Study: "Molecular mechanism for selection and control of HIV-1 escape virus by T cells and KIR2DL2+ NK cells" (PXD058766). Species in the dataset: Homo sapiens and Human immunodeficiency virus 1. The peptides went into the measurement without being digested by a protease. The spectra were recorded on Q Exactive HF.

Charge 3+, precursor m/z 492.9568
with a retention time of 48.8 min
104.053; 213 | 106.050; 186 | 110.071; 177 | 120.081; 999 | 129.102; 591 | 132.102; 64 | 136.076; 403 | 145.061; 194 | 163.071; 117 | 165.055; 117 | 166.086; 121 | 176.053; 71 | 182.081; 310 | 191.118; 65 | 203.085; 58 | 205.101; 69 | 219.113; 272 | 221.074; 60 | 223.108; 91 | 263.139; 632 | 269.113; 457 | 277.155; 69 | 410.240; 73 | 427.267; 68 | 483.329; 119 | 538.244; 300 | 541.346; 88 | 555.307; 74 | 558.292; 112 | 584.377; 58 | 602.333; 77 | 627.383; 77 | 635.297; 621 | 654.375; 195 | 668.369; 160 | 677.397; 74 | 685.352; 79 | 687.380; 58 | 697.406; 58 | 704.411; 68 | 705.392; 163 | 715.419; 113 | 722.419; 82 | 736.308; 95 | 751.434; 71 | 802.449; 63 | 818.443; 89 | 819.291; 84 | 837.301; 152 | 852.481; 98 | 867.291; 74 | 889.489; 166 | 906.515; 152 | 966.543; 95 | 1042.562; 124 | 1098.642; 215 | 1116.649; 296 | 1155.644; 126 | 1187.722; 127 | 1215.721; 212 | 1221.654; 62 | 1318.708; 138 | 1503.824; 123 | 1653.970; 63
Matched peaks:
y1 106.050
imm. F 120.081
y2-H2O 145.061
y2 163.071
b5 541.346
b7-NH3 668.369
b14-H2O++ 677.397
b9 889.489
b11-H2O 1098.642
b11 1116.649
a12 1187.722
b12 1215.721
Best candidate: ATRLVGSGFKVVVGS, probability 90%
Formula: C66H113N19O19; Calculated mass: 1475.8460 Da; Mass error: +1.7 ppm; Cleavages seen: 6 of 14; From protein: Metalloreductase STEAP3 (STEAP3, Q658P3); Protein positions: 44-58; Protein's organism: Homo sapiens; Measured neutral mass: 1475.849 Da